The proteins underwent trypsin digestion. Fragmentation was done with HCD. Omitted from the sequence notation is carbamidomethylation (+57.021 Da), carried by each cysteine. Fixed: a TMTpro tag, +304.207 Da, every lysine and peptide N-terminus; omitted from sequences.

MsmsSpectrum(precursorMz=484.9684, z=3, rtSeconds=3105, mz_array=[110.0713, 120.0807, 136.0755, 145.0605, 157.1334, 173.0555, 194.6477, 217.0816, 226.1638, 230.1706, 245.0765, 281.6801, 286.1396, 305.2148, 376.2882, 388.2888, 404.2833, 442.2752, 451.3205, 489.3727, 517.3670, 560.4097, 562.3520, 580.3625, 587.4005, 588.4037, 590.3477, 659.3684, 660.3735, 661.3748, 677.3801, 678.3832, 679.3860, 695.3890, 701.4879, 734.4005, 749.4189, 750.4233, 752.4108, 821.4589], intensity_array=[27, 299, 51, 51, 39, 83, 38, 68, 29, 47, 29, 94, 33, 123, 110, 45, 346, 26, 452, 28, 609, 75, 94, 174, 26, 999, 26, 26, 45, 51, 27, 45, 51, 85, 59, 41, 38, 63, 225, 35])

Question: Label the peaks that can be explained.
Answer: 145.0605 GD-CO internal; 173.0555 GD internal; 217.0816 DE-CO internal; 226.1638 y1++; 245.0765 DE internal; 281.6801 y2-H2O++; 286.1396 IGD internal; 305.2148 intact tag; 376.2882 a1+; 404.2833 b1+; 451.3205 y1+; 489.3727 a2+; 517.3670 b2+; 560.4097 a3+; 562.3520 y2-H2O+; 580.3625 y2+; 588.4037 b3+; 677.3801 y3-H2O+; 695.3890 y3+; 701.4879 b4+; 734.4005 y4-H2O+; 752.4108 y4+

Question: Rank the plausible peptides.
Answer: VLAIGDEK
Assignment confidence: 99%
Lower-ranked matches: -

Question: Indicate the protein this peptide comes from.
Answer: General transcription factor 3C polypeptide 1 (GTF3C1, Q12789), residues 1402 to 1409.

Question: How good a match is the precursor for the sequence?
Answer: Against the calculated m/z of 484.9688, the error is -0.8 ppm.